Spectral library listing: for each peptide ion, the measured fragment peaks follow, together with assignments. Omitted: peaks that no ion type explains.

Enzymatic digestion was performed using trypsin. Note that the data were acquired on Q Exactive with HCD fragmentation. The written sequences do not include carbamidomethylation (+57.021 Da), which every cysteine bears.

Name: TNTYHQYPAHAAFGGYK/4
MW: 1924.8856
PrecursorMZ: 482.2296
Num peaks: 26
120.082 24 F immonium
129.103 38 y1-H2O
130.087 25 y1-NH3
136.076 72 Y immonium
147.113 26 y1
216.099 29 b2
310.177 15 y2
403.194 14 y14++++
424.222 24 y4
425.716 72 y8++
429.187 14 internal-YHQ
509.764 51 y10++
537.260 19 y14+++
570.943 26 y15+++
571.288 49 y5
591.294 24 y11++
608.956 18 y16+++
642.328 78 y6
655.330 25 y12++
713.364 100 y7
723.853 38 y13++
805.384 14 y14++
850.428 35 y8
921.457 16 y9
1018.509 40 y10
1181.568 15 y11
Confidence: 99%